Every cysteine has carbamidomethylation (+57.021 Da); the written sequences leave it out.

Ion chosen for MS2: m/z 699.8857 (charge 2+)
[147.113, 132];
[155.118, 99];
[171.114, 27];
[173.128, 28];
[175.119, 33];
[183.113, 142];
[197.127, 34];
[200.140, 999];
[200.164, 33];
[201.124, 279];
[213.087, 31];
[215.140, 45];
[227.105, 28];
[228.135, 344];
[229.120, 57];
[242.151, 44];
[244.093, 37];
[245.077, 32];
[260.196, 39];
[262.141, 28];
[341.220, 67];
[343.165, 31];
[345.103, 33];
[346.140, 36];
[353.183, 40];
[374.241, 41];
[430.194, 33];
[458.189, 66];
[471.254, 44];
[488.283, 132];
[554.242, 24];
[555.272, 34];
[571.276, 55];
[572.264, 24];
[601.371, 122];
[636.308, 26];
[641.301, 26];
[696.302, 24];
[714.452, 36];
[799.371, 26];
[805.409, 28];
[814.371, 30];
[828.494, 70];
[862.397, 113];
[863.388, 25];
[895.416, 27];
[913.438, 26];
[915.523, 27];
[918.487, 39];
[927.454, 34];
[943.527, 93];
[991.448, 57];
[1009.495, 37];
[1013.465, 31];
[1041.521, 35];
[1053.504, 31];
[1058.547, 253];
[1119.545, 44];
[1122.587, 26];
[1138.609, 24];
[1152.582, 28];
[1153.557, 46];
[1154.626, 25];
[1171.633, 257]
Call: NIIDDNIINNIK
Certainty: confident, 99%
Molecular formula: C60H103N17O21
Monoisotopic mass: 1397.7514 Da
Mass error: +3.9 ppm
Intensity explained: 66%
Cleavages seen: 10 of 11
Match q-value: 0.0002
Neutral mass: 1397.757 Da
Residues the ladder does not order: N1-I2
Explained peaks: y1 147.11, a2 200.14, internal-ID-28 201.12, b2 228.14, internal-ID 229.12, y2 260.20, b3 341.22, internal-DDN 345.10, y3 374.24, internal-IDDN 458.19, y4-17 471.25, y4 488.28, b5-17 554.24, b5 571.28, y5 601.37, y6 714.45, y7 828.49, y8 943.53, y9-17 1041.52, y9 1058.55, y10 1171.63

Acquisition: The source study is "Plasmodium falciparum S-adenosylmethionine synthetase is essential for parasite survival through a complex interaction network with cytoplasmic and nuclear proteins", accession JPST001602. The sample: organism: Plasmodium falciparum; strain: NF54; extract: streptavidin pull-down of biotinylated proteins; method: nanoLC-MS/MS Orbitrap Exploris 480 DDA positive mode. Peptides were generated by digestion with trypsin. Fragmented using HCD.